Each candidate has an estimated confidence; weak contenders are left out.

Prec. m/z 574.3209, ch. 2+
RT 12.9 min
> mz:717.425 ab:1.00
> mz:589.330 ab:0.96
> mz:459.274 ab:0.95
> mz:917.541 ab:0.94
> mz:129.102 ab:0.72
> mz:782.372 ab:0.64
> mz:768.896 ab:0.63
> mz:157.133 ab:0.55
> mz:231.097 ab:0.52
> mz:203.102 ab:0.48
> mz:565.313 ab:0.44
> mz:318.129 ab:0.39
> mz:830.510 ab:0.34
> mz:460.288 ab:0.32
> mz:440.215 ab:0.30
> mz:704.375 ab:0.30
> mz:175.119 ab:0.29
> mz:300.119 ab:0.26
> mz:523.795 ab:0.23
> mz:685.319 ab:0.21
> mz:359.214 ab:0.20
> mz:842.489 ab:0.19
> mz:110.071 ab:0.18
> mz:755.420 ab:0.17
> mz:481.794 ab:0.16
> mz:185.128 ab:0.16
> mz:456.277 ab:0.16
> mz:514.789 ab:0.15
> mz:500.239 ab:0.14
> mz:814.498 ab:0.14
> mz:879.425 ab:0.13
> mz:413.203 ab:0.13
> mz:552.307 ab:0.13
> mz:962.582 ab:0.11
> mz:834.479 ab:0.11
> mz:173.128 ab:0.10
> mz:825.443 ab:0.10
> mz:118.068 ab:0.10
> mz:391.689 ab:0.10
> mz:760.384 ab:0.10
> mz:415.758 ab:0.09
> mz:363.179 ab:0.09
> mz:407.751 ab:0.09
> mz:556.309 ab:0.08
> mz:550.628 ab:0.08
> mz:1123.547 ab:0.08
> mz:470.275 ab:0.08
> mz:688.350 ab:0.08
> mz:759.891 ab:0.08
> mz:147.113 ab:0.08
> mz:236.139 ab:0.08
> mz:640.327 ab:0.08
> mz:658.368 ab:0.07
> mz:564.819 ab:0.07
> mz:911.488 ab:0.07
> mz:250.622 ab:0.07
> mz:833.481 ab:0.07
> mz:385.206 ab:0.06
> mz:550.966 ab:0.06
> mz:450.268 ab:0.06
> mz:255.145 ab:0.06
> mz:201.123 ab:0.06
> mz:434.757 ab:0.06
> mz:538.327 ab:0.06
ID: TESLKETIAR [very strong]
Elemental formula: C48H86N14O18 | Matched intensity: 53% | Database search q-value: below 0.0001 | From protein: 2,3-bisphosphoglycerate-dependent phosphoglycerate mutase (gpmA, B2UQ72) | Measured neutral mass: 1146.627 Da | Order not fixed by the main ion series: T7-A9
Peak labels:
  173.128 int SL-28
  175.119 y1
  201.123 int SL
  203.102 a2
  231.097 b2
  300.119 b3-18
  318.129 b3
  359.214 y6^2
  413.203 b4-18
  415.758 y7^2
  450.268 y8-18^2
  459.274 y8^2
  460.288 y4
  514.789 y9-18^2
  523.795 y9^2
  565.313 p-18^2
  589.330 y5
  688.350 b6
  717.425 y6
  830.510 y7
  917.541 y8
Apparently also in the isolation window: ALEKRPFPPGQHGMR [z=3] - b2 185.128, y3 363.179, y4 500.239, y6 685.319, y7 782.372, b7 842.489, y8 879.425, y10 1123.547

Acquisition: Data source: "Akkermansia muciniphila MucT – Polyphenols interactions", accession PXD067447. Taxon: Akkermansia muciniphila ATCC BAA-835. The sample: strain: MucT (ATCC BAA-835); material: cells; medium: basal medium; treatment: vehicle control; time: 21 h. Digestion protease: trypsin. The measurements used Orbitrap Exploris 480 as the mass spectrometer and HCD for fragmentation.